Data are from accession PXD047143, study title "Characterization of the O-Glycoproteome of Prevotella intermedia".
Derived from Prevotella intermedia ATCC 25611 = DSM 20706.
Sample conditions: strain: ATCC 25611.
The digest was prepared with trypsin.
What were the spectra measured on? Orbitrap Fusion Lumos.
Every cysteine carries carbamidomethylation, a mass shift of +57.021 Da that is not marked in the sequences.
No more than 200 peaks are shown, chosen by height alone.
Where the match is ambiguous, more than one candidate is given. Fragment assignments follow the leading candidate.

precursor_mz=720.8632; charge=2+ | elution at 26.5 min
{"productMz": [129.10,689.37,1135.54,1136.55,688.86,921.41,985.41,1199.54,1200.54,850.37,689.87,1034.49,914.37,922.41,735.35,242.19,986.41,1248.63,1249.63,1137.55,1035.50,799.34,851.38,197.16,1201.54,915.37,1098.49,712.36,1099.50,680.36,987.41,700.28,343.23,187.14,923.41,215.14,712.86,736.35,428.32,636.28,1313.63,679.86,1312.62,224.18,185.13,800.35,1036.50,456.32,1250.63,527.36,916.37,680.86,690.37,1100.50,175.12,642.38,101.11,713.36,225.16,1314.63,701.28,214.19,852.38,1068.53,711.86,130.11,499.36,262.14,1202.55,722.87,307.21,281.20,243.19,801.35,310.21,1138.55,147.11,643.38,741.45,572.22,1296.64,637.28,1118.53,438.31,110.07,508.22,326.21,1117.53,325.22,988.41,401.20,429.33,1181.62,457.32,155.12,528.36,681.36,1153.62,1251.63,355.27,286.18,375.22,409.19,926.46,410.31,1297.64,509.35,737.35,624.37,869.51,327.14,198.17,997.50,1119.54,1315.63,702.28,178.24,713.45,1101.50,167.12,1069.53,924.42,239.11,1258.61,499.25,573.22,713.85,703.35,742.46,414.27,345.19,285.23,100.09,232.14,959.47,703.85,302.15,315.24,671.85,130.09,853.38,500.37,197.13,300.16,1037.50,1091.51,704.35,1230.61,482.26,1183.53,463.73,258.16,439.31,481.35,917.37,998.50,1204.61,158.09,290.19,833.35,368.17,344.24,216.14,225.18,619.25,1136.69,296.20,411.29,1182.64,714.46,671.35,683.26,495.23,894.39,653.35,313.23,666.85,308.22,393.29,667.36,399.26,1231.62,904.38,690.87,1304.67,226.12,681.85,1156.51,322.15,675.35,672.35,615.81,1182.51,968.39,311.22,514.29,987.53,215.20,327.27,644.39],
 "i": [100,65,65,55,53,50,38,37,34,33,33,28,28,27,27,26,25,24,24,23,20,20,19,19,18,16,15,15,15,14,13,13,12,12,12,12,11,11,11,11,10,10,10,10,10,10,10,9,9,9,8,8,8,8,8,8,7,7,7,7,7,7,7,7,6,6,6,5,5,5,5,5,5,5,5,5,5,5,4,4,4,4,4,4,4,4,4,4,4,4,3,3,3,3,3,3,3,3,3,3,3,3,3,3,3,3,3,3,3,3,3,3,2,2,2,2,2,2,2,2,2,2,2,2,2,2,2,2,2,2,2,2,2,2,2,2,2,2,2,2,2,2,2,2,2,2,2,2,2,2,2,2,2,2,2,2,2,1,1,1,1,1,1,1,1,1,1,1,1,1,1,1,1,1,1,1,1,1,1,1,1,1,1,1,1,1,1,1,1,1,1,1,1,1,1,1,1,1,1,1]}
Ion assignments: [(175.12, "y1"), (322.15, "y2"), (409.19, "y3"), (572.22, "y4"), (700.28, "y5"), (799.34, "y6"), (914.37, "y7"), (985.41, "y8"), (1098.49, "y9"), (1199.54, "y10"), (1312.62, "y11"), (242.19, "b2"), (343.23, "b3"), (456.32, "b4"), (527.36, "b5"), (642.38, "b6"), (741.45, "b7"), (869.51, "b8"), (158.09, "y1-NH3"), (258.16, "y2-CH4SO"), (345.19, "y3-CH4SO"), (508.22, "y4-CH4SO"), (636.28, "y5-CH4SO"), (735.35, "y6-CH4SO"), (850.37, "y7-CH4SO"), (921.41, "y8-CH4SO"), (968.39, "y8-NH3"), (1034.49, "y9-CH4SO"), (1135.54, "y10-CH4SO"), (1182.51, "y10-NH3"), (1248.63, "y11-CH4SO"), (224.18, "b2-H2O"), (225.16, "b2-NH3"), (325.22, "b3-H2O"), (326.21, "b3-NH3"), (438.31, "b4-H2O"), (509.35, "b5-H2O"), (624.37, "b6-H2O"), (101.11, "a1"), (214.19, "a2"), (315.24, "a3"), (428.32, "a4"), (499.36, "a5"), (713.45, "a7"), (688.86, "precursor-CH4SO^2+"), (711.86, "precursor-H2O^2+"), (286.18, "int. TLA"), (300.16, "int. LAD"), (399.26, "int. LTLA"), (401.20, "int. TLAD"), (215.20, "a2 isotope"), (225.18, "b2-H2O isotope"), (243.19, "b2 isotope"), (344.24, "b3 isotope"), (429.33, "a4 isotope"), (439.31, "b4-H2O isotope"), (457.32, "b4 isotope"), (500.37, "a5 isotope"), (528.36, "b5 isotope"), (573.22, "y4 isotope"), (637.28, "y5-CH4SO isotope"), (643.38, "b6 isotope"), (644.39, "b6 2nd isotope"), (689.37, "precursor-CH4SO^2+ isotope"), (689.87, "precursor-CH4SO^2+ 2nd isotope"), (690.37, "precursor-CH4SO^2+ 3rd isotope"), (701.28, "y5 isotope"), (702.28, "y5 2nd isotope"), (714.46, "a7 isotope"), (736.35, "y6-CH4SO isotope"), (737.35, "y6-CH4SO 2nd isotope"), (742.46, "b7 isotope"), (800.35, "y6 isotope"), (801.35, "y6 2nd isotope"), (851.38, "y7-CH4SO isotope"), (852.38, "y7-CH4SO 2nd isotope"), (853.38, "y7-CH4SO 3rd isotope"), (915.37, "y7 isotope"), (916.37, "y7 2nd isotope"), (917.37, "y7 3rd isotope"), (922.41, "y8-CH4SO isotope"), (923.41, "y8-CH4SO 2nd isotope"), (924.42, "y8-CH4SO 3rd isotope"), (986.41, "y8 isotope"), (987.41, "y8 2nd isotope"), (988.41, "y8 3rd isotope"), (1035.50, "y9-CH4SO isotope"), (1036.50, "y9-CH4SO 2nd isotope"), (1037.50, "y9-CH4SO 3rd isotope"), (1099.50, "y9 isotope"), (1100.50, "y9 2nd isotope"), (1101.50, "y9 3rd isotope"), (1136.55, "y10-CH4SO isotope"), (1137.55, "y10-CH4SO 2nd isotope"), (1138.55, "y10-CH4SO 3rd isotope"), (1200.54, "y10 isotope"), (1201.54, "y10 2nd isotope"), (1202.55, "y10 3rd isotope"), (1249.63, "y11-CH4SO isotope"), (1250.63, "y11-CH4SO 2nd isotope"), (1251.63, "y11-CH4SO 3rd isotope"), (1313.63, "y11 isotope"), (1314.63, "y11 2nd isotope"), (1315.63, "y11 3rd isotope")]
Candidate peptides:
1) KLTLADVQM(+31.99)SM(+15.99)R (confidence 0.90)
Formula: C58H105N17O21S2
Precursor mass error: +0.4 ppm
Stretches of unproven order: none